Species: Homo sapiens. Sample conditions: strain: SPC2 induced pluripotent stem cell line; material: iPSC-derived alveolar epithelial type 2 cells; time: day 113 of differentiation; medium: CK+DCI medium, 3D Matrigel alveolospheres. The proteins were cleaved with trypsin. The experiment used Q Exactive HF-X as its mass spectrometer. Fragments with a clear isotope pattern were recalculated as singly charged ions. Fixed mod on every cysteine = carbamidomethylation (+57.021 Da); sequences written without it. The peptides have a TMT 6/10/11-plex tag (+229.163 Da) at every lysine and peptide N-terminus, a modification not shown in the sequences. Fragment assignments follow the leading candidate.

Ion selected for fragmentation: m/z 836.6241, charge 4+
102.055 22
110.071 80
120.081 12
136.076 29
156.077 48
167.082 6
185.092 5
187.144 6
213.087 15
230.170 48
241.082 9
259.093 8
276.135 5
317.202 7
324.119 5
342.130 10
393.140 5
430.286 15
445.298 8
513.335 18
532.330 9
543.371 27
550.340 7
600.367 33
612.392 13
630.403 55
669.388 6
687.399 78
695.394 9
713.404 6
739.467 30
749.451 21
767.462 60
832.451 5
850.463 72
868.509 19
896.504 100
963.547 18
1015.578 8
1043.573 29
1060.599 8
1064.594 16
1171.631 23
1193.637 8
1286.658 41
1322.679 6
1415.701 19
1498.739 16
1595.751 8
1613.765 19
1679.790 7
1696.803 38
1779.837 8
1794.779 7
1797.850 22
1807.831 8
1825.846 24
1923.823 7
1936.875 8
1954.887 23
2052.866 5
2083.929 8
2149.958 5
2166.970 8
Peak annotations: imm E at 102.06, imm H at 110.07, imm F at 120.08, imm Y at 136.08, y(1) at 156.08, tag ion at 230.17, int. EE-H2O at 241.08, int. EE at 259.09, int. FQ at 276.14, b(1) at 317.20, b(2) at 430.29, int. SK at 445.30, y(2) at 513.34, int. SSK at 532.33, b(3) at 543.37, y(3) at 600.37, b(4)-H2O at 612.39, b(4) at 630.40, y(4)-H2O at 669.39, y(4) at 687.40, int. YSSK at 695.39, a(5) at 739.47, b(5)-H2O at 749.45, b(5) at 767.46, y(5)-H2O at 832.45, y(5) at 850.46, a(6) at 868.51, b(6) at 896.50, y(6) at 963.55, a(7) at 1015.58, b(7) at 1043.57, y(7) at 1064.59, b(8) at 1171.63, y(8) at 1193.64, b(9) at 1286.66, y(9) at 1322.68, b(10) at 1415.70, b(11)-H3PO4 at 1498.74, b(12)-H3PO4 at 1613.77, b(13)-H3PO4 at 1794.78, b(14)-H3PO4 at 1923.82, b(15)-H3PO4 at 2052.87
Possible identities:
* SLLSHEFQDET(+79.97)DT(+79.97)EEETLYSSKH (prob. 0.99)
PTMs: phosphorylation on T11 and phosphorylation on T13; Calculated mass: 3342.4624 Da; Precursor error: +1.5 ppm; Explained intensity: 82%; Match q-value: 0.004; Protein match: Carboxypeptidase D (CPD, O75976); Taxon: Homo sapiens; Order not fixed by the main ion series: T11-E14